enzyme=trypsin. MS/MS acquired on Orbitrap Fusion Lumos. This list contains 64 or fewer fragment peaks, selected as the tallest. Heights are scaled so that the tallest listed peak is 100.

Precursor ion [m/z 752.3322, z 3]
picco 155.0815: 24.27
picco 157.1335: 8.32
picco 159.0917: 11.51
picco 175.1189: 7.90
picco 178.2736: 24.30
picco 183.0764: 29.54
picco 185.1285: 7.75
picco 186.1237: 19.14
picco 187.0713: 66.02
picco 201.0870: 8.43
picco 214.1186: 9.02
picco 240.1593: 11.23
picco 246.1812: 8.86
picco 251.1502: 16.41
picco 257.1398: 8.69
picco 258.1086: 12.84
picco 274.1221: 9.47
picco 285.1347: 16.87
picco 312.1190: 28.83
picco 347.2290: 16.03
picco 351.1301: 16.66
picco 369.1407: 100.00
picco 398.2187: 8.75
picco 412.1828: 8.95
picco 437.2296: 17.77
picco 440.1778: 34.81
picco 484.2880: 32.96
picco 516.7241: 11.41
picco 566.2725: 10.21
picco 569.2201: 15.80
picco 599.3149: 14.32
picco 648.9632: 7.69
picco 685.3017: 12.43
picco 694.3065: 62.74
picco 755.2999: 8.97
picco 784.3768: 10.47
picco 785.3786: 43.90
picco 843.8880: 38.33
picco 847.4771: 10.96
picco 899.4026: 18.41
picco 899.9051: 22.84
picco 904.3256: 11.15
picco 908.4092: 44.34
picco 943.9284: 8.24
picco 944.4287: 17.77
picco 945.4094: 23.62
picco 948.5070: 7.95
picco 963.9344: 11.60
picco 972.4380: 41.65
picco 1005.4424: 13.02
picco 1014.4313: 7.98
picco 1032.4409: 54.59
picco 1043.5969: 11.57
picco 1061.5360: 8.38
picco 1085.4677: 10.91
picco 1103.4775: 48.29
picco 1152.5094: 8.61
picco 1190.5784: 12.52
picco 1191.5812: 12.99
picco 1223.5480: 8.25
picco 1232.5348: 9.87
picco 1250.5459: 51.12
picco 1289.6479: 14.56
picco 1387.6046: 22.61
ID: EAE[-18.0106]GAEWLHFASC[+57.0215]GEDHTVK [80%] / E[-18.0106]AEGAEWLHFASC[+57.0215]GEDHTVK [5%]
These differ only in where the modification sits.
Peak annotations under the best match: 246.1812 is y2, 347.2290 is y3, 484.2880 is y4, 599.3149 is y5, 785.3786 is y7, 945.4094 is y8, 1032.4409 is y9, 516.7241 is y9^2, 1103.4775 is y10, 1250.5459 is y11, 1387.6046 is y12, 694.3065 is y12^2, 843.8880 is y14^2, 908.4092 is y15^2, 943.9284 is y16^2, 972.4380 is y17^2, 201.0870 is b2, 312.1190 is b3, 369.1407 is b4, 440.1778 is b5, 569.2201 is b6, 755.2999 is b7, 1005.4424 is b9, 1152.5094 is b10, 1223.5480 is b11, 1014.4313 is y9-H2O, 1085.4677 is y10-H2O, 1232.5348 is y11-H2O, 685.3017 is y12-H2O^2, 899.4026 is y15-H2O^2, 963.9344 is y17-NH3^2, 183.0764 is b2-H2O, 351.1301 is b4-H2O, 412.1828 is a5, 187.0713 is int GE, 251.1502 is int LH, 257.1398 is int HF-CO, 258.1086 is int GAE, 285.1347 is int HF, 398.2187 is int LHF, 437.2296 is int WLH, 566.2725 is int EWLH, 159.0917 is imm(W), 899.9051 is y15-H2O^2 M+1, 944.4287 is y16^2 M+1